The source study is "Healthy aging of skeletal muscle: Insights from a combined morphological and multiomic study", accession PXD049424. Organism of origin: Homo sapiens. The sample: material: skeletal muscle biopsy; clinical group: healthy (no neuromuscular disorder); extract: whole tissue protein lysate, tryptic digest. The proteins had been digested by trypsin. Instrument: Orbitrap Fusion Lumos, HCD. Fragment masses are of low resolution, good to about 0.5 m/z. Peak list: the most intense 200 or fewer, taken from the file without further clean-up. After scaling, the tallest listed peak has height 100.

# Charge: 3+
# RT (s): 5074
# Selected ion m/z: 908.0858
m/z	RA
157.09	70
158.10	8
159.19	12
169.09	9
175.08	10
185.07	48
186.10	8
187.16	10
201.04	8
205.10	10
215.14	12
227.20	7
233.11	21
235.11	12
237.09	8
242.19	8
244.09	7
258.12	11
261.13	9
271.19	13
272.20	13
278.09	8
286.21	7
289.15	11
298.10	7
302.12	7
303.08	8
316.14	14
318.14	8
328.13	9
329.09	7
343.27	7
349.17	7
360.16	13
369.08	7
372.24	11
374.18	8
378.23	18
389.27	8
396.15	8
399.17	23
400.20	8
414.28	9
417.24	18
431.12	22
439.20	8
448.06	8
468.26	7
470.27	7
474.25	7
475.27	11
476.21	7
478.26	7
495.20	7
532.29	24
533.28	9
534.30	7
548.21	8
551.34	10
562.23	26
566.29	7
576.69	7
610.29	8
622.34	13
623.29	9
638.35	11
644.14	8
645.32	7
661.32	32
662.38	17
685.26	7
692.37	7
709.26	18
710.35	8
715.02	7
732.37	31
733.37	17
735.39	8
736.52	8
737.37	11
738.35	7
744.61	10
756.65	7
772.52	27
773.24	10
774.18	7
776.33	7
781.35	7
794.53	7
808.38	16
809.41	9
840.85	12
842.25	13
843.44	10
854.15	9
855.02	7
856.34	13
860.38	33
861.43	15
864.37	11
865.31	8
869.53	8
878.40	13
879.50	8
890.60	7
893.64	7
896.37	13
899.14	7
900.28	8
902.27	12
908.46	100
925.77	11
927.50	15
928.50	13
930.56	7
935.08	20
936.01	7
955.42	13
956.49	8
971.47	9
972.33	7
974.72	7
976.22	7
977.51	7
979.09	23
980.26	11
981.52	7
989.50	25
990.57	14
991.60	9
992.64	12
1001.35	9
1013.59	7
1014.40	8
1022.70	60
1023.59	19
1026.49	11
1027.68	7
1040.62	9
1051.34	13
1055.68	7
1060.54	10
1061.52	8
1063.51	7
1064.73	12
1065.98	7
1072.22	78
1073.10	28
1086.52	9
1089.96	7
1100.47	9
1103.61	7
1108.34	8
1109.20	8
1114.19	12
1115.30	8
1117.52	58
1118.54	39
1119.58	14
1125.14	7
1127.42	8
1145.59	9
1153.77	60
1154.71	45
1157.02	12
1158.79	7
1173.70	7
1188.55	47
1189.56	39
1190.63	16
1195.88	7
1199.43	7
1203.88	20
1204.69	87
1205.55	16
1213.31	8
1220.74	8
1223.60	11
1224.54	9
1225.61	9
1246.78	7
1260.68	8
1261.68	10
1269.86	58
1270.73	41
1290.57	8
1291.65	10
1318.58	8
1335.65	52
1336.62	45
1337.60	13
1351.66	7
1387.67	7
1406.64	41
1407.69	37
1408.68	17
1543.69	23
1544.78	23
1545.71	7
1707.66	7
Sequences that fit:
1. AIMTYVSCFYHAFAGAEQAETAANR - near certain
Modifications: none
Precursor mass error: +1.5 ppm
Intensity explained: 43%
Neutral mass: 2721.236 Da
Assigned peaks: y1+ +R (175.08), y2+ +N (289.15), y3+ +A (360.16), y5+ +TA (532.29), y6+ +E (661.32), y7+ +A (732.37), y8+ +Q (860.38), y9+ +E (989.50), y10+ +A (1060.54), y11+ +G (1117.52), y12+ +A (1188.55), y13+ +F (1335.65), y14+ +A (1406.64), y15+ +H (1543.69), y15++ (772.52), y16++ +Y (854.15), y17++ +F (927.50), y18++ +C (979.09), y19++ +S (1022.70), y20++ +V (1072.22), y20+++ (715.02), y21++ +Y (1153.77), y23++ +MT (1269.86), b2+ +AI (185.07), b3+ +M (316.14), b4+ +T (417.24), b12+ (1387.67), y2-H2O+ (271.19), y9-H2O+ (971.47), y11-NH3+ (1100.47), b3-H2O+ (298.10), b4-H2O+ (399.17), b5-H2O+ (562.23), a2+ or y1-H2O+ (157.09), b4-H2O+ isotope (400.20), y5+ isotope (533.28), y6+ isotope (662.38), y7+ isotope (733.37), y8+ isotope (861.43), y9-H2O+ isotope (972.33), y9+ isotope (990.57), y10+ isotope (1061.52), y11+ isotope (1118.54), y12+ isotope (1189.56), y13+ isotope (1336.62), y14+ isotope (1407.69), y15+ isotope (1544.78)